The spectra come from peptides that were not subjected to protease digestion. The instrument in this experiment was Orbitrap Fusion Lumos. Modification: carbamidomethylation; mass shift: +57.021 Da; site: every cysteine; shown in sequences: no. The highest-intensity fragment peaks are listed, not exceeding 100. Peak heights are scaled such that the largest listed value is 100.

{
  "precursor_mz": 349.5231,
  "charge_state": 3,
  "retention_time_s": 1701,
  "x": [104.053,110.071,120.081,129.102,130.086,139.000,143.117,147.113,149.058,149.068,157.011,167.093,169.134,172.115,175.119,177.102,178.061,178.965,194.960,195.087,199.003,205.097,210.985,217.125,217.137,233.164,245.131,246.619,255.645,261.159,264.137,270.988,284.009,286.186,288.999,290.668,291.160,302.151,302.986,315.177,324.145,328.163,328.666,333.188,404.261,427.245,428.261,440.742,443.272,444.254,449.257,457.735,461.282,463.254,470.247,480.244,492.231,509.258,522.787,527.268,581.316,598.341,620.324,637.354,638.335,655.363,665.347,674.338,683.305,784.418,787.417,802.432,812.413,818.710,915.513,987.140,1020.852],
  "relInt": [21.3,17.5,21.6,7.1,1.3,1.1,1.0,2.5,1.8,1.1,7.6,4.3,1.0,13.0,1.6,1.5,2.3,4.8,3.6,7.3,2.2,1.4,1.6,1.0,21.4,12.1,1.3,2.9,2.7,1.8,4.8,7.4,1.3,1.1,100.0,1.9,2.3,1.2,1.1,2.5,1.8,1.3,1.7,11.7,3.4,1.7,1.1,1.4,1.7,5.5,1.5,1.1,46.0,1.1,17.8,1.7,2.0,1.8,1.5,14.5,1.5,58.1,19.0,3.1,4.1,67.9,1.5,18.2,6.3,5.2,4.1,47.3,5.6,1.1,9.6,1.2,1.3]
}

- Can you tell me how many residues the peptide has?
  9 residues long.

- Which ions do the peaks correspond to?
  - y1 +K, 147.113
- y3 +TR, 404.261
- y4 +G, 461.282
- y5 +H, 598.341
- y6 +G, 655.363
- y7 +F, 802.432
- y8 +L, 915.513
- b2 +ML, 245.131
- y1-H2O, 129.102
- y1-NH3, 130.086
- y2-NH3, 286.186
- y4-H2O, 443.272
- y4-NH3, 444.254
- y5-NH3, 581.316
- y5-H2O++, 290.668
- y5-NH3++, 291.160
- y6-H2O, 637.354
- y6-NH3, 638.335
- y7-H2O, 784.418
- y8-H2O++, 449.257
- a2, 217.137
- int(GH-CO), 167.093
- int(FG-CO), 177.102
- int(GH), 195.087
- int(FG), 205.097
- int(LF-CO), 233.164
- int(LF), 261.159
- int(GTR), 315.177
- M immonium, 104.053
- H immonium, 110.071
- F immonium, 120.081

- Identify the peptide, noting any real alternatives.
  {"MLFGHGTRK": "99%"}